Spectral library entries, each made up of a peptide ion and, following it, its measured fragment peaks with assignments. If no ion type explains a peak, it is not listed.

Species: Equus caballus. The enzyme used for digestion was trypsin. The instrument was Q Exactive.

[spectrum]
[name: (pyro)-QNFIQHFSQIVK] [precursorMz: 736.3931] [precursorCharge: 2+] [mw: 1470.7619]
# mz,height,Ion
120.081,1000,immonium F
147.113,553,y1
129.103,552,y1-18
110.072,377,immonium H
130.087,319,y1-17
373.152,299,b3
246.182,193,y2
101.072,178,immonium Q
1113.513,172,b9
458.240,168,a4
345.157,151,a3
858.485,143,y7
751.353,123,b6
486.236,120,b4
898.421,102,b7
1226.599,99,b10
721.424,97,y6
985.452,89,b8
1095.502,84,b9-18
723.358,83,a6
574.357,79,y5
363.167,71,internal FSQ
285.136,69,internal HF
Assignment confidence: very strong, 99%

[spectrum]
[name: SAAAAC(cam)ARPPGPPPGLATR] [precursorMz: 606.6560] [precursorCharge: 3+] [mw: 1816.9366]
# mz,height,Ion
159.077,1000,b2
759.405,871,y15^2+
131.082,706,a2
230.114,645,b3
723.887,582,y14^2+
830.443,398,y17^2+
794.925,362,y16^2+
1059.598,260,y11
143.082,250,internal AA
643.873,234,y13^2+
175.120,222,y1
115.087,219,internal AA-28
530.303,209,y11^2+
614.365,200,y6
711.415,174,y7
212.103,114,b3-18
283.141,113,b4-18
301.152,66,b4
Assignment confidence: very strong, 99%

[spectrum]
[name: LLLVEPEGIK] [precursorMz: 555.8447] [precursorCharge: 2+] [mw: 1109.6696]
# mz,height,Ion
199.181,1000,a2
543.315,652,y5
227.176,601,b2
129.103,332,y1-18
884.511,314,y8
771.426,270,y7
654.347,197,y6-18
147.113,193,y1
317.219,182,y3
672.358,163,y6
284.125,144,internal PEG
397.209,134,internal PEGI
130.087,94,y1-17
340.260,53,b3
300.192,49,y3-17
102.056,48,immonium E
446.261,45,y4
342.203,41,internal LVE
272.161,31,y5^2+
101.108,30,immonium K
Assignment confidence: very strong, 99%

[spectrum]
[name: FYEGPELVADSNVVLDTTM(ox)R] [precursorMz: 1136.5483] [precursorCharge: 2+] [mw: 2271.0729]
# mz,height,Ion
1273.642,1000,y12-64
283.144,774,a2
136.076,708,immonium Y
340.187,594,internal PEL
1372.708,552,y13-64
284.125,515,internal EGP
460.252,498,y4-64
120.081,490,immonium F
1337.640,473,y12
1087.579,448,y10-64
1202.603,410,y11-64
524.251,313,y4
787.433,297,y7-64
1436.710,282,y13
752.361,277,y6
1266.598,258,y11
575.278,257,y5-64
688.363,256,y6-64
851.429,251,y7
311.139,246,b2
397.209,220,internal GPEL
175.119,218,y1
639.279,217,y5
1485.790,176,y14-64
350.135,156,internal YEG
1151.577,152,y10
413.167,131,internal EGPE
625.321,128,internal PELVAD
439.256,127,internal PELV
836.382,108,b7
266.114,105,internal EGP-18
Assignment confidence: very strong, 99%

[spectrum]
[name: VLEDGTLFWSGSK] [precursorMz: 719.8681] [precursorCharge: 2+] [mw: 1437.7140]
# mz,height,Ion
185.165,1000,a2
129.103,545,y1-18
120.081,484,immonium F
378.199,330,y4
564.280,313,y5
213.160,311,b2
711.347,294,y6
147.113,180,y1
1097.524,171,y10
1226.564,140,y11
824.430,122,y7
215.140,117,internal TL
130.087,100,y1-17
982.494,99,y9
291.166,91,y3
102.056,89,immonium E
159.092,84,immonium W
Assignment confidence: very strong, 99%

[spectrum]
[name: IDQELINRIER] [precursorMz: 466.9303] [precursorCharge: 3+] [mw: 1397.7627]
# mz,height,Ion
643.348,1000,y10^2+
585.835,760,y9^2+
175.120,686,y1
577.323,278,y9-17^2+
457.284,277,y7^2+
521.805,259,y8^2+
201.124,255,a2
670.365,247,y5-17
244.094,230,internal DQ
101.072,201,immonium Q
229.119,183,b2
783.450,172,y6-17
400.741,154,y6^2+
576.829,137,y9-18^2+
373.136,129,internal DQE
344.199,128,y5^2+
634.838,111,y10-17^2+
112.088,106,immonium R-17
896.533,101,y7-17
417.246,79,y3
102.056,75,immonium E
258.109,65,internal QE
1025.574,64,y8-17
634.344,58,y10-18^2+
158.093,48,y1-17
556.320,47,y4-17
Assignment confidence: very strong, 99%